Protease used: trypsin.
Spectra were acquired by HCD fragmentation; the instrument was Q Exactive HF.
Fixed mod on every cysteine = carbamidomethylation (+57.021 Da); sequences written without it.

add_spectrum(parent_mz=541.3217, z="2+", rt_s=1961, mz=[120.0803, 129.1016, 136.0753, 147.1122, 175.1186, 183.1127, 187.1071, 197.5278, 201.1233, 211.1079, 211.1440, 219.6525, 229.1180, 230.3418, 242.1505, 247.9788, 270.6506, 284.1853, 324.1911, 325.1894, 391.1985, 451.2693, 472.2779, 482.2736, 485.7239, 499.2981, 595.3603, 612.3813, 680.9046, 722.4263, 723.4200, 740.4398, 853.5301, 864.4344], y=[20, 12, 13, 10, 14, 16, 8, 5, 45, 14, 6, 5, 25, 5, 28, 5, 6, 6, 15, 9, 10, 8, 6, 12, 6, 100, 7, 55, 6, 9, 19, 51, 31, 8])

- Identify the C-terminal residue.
  R = arginine.

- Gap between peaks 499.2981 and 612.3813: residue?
  The spacing comes out at 113.0832. That corresponds to leucine or isoleucine (L/I), residue mass 113.0841.

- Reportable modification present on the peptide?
  Nope.

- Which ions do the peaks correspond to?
  y_1 +R (175.1186), y_4 +PLN (499.2981), y_5 +L (612.3813), y_6 +Q (740.4398), y_7 +I (853.5301), b_2 +EV (229.1180), y_4-NH3 (482.2736), y_5-NH3 (595.3603), y_6-NH3 (723.4200), b_2-H2O (211.1079), b_3-H2O (324.1911), a_2 (201.1233), int. LP (211.1440), int. IQ (242.1505), int. PLN (325.1894)

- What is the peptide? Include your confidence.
  EVIQLPLNR
ID confidence: 0.99
Other candidates: none

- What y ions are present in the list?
  y1, y4, y5, y6 and y7.

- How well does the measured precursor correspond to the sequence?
  -0.3 ppm, based on a calculated m/z of 541.3218.

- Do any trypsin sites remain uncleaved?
  No site was missed.